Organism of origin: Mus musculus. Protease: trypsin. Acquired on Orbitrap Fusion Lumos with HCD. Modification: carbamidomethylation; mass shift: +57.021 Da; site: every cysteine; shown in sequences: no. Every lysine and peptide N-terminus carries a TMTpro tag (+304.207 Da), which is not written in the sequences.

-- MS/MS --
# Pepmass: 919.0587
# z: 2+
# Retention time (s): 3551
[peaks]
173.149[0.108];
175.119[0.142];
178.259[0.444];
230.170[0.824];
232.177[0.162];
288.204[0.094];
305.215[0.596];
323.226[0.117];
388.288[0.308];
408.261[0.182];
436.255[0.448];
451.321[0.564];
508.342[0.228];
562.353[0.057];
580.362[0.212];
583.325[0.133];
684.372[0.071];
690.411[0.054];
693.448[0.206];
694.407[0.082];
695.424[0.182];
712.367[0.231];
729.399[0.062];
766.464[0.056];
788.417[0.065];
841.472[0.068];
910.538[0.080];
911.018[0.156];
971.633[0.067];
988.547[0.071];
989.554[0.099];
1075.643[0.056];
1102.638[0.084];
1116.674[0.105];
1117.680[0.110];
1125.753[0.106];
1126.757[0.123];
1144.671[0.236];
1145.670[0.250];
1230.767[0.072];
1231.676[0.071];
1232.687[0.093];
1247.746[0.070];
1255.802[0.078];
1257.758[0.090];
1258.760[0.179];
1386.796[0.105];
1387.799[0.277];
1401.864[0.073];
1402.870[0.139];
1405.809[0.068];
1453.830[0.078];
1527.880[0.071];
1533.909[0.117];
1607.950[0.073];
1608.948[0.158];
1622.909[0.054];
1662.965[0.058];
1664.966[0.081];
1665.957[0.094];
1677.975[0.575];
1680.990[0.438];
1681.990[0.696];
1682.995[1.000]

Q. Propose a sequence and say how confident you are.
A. MFEKLEK (99%)

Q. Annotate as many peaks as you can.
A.
cleaved tag	305.215
a1	408.261
b1	436.255
y1	451.321
y2-H2O	562.353
y2	580.362
b2	583.325
a3	684.372
y3	693.448
b3	712.367
parent-NH3++	910.538
a4	1116.674
a4 M+1	1117.680
y4	1125.753
y4 M+1	1126.757
b4	1144.671
b4 M+1	1145.670
b5	1257.758
b6	1386.796
y6	1401.864

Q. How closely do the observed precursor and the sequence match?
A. The error is +1.5 ppm, given a calculated m/z of 919.0573.

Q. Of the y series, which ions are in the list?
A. y1, y2, y3, y4 and y6.

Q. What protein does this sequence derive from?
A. Trifunctional enzyme subunit alpha, mitochondrial (Hadha, Q8BMS1), residues 126 to 132.